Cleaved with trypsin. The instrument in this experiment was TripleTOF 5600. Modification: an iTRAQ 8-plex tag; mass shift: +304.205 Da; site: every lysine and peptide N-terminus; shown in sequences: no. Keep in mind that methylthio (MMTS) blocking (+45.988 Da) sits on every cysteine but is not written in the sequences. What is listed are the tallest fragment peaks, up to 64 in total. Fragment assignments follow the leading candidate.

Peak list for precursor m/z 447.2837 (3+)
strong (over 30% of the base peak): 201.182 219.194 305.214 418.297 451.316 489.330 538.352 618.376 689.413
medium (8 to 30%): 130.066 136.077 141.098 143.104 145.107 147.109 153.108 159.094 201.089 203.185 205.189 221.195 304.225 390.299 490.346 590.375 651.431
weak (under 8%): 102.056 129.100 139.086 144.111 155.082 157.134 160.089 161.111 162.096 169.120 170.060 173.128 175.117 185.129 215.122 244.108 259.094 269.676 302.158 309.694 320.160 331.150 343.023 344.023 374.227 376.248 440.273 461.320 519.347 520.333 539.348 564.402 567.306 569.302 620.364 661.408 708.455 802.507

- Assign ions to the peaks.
  y1+ +K (451.316) | y2+ +S (538.352) | y2++ (269.676) | y3+ +L (651.431) | b1+ +I (418.297) | b2+ +A (489.330) | b3+ +E (618.376) | b4+ +A (689.413) | b5+ +L (802.507) | y2-H2O+ (520.333) | a1+ (390.299) | a3+ (590.375) | int AL-CO (157.134) | int AL (185.129) | int AE (201.089) | imm(E) (102.056) | tag ion (305.214)

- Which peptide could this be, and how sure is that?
  IAEALSK, almost certain

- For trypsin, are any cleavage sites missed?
  Zero missed sites.